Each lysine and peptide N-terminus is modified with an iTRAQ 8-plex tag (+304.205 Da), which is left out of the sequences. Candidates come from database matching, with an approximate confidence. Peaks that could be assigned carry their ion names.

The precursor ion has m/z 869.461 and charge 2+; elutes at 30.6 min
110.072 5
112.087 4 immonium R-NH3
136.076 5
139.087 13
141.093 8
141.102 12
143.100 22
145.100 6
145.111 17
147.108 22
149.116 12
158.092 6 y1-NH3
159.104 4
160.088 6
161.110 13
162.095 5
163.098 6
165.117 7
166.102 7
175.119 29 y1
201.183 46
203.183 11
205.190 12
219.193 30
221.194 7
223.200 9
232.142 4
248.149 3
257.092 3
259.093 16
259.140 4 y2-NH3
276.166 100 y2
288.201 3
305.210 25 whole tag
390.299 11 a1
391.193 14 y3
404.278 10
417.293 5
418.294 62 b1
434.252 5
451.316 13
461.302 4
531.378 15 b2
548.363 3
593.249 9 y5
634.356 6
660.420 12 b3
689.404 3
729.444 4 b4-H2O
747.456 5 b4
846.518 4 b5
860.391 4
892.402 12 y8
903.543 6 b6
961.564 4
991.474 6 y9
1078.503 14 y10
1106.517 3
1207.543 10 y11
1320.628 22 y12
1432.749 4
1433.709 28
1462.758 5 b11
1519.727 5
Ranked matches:
1. ILESVGIESDDTR 99%
Molecular formula: C66[13C]7H124N19[15N]O28
Matched intensity: 48%
Species: Acanthochromis polyacanthus
Observed mass: 1736.907 Da

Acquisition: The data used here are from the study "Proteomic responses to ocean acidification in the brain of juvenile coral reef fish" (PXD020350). organism=Acanthochromis polyacanthus. Experimental condition: material: whole brain; time: juvenile, 5 weeks old; extract: protein, tryptic peptides, SCX fractionated; mixed channels: control and elevated CO2 (short-term, long-term, inter-generational) for sensitive and tolerant parental phenotypes. Digestion of the proteins employed trypsin. The instrument used was Q Exactive HF.